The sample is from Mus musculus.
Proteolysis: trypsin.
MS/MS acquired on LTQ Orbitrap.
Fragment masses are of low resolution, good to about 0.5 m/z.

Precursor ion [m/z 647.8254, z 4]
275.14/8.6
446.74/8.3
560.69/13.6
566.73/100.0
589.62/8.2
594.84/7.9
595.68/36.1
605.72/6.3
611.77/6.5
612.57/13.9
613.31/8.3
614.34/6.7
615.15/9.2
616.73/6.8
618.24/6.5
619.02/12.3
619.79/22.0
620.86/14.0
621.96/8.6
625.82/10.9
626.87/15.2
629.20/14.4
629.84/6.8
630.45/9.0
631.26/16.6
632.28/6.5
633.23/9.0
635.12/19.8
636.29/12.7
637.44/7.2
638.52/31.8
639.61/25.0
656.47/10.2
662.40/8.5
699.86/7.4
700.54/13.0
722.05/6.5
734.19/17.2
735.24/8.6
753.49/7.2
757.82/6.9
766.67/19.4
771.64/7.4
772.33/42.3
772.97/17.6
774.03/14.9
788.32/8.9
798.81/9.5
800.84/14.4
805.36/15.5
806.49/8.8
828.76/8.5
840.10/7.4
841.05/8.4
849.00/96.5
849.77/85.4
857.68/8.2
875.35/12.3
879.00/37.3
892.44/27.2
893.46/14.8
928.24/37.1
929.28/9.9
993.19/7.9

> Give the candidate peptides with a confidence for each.
NC(cam)GC(cam)LEASPSLEQLREENLKLK
Match confidence: 99%
Could also be: nothing close

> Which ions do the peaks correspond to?
700.54	y11++
800.84	y13++
849.00	y14++
566.73	y14+++
928.24	y16++
662.40	y17+++
772.33	y20+++
275.14	b2
734.19	b6
805.36	b7
892.44	b8
840.10	y14-H2O++
788.32	b7-NH3
875.35	b8-NH3
595.68	b11++ or y15+++
735.24	b6 M+1
806.49	b7 M+1
893.46	b8 M+1

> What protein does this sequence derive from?
Arginine--tRNA ligase, cytoplasmic (Rars1, Q9D0I9), residues 31 to 52.

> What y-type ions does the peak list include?
y11, y13, y14, y16, y17 and y20.